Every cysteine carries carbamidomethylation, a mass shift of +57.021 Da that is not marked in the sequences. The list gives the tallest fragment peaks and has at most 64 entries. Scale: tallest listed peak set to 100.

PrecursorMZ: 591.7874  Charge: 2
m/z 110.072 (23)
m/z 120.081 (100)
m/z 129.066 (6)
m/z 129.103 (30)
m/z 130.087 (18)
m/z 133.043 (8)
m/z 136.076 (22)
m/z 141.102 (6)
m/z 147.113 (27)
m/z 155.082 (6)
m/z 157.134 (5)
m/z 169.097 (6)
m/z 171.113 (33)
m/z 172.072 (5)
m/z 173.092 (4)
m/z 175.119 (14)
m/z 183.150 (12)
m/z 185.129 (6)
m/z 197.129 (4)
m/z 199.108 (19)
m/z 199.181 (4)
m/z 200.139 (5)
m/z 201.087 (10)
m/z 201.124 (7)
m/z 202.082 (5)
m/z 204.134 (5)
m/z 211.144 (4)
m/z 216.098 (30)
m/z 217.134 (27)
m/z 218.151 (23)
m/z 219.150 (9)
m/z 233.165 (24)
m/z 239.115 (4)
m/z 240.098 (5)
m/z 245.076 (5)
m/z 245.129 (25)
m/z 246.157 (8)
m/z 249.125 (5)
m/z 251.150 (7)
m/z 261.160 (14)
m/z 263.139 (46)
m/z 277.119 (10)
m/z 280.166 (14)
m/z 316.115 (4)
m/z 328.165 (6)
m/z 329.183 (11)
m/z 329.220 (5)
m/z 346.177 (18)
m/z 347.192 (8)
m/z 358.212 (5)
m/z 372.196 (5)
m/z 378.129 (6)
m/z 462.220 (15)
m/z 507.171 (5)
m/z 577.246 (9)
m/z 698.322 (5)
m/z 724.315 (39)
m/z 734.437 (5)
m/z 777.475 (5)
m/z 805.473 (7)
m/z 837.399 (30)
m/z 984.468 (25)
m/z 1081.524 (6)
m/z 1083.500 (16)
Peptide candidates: {"TPFIFDDEAK": "99%"}
Cleavages seen: 9 of 9; Neutral mass: 1181.560 Da
Fragment matches:
120.081  immonium F
724.315  y6
171.113  a2
129.103  y1-H2O
837.399  y7
217.134  int PF-CO
147.113  y1
984.468  y8
245.129  int PF
233.165  int FI-CO
218.151  y2
199.108  b2
130.087  y1-NH3
346.177  b3
462.220  y4
261.160  int FI
329.183  y3-H2O
201.087  int EA
577.246  y5
347.192  y3
201.124  y2-NH3
378.129  int FDD
328.165  b3-H2O
1081.524  y9
507.171  int FDDE
358.212  int PFI
245.076  int DE
200.139  y2-H2O
316.115  int DEA
173.092  int EA-CO

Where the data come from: Species listed for the study: Spodoptera frugiperda and Trichoplusia ni. Proteogenomic resource study building genome assemblies and gene predictions for the insect cell lines Sf21 (Spodoptera frugiperda) and High Five (Trichoplusia ni). Deep proteomes of each cell line were acquired to validate predicted genes; there is no experimental treatment. Sample conditions: strain: Sf21; material: cells; extract: tryptic peptides, high pH reversed-phase prefractionated; method: MaxQuant Andromeda peak list, HCD FTMS. The digestion used trypsin. The software merged each recognised isotope cluster into one peak at charge 1.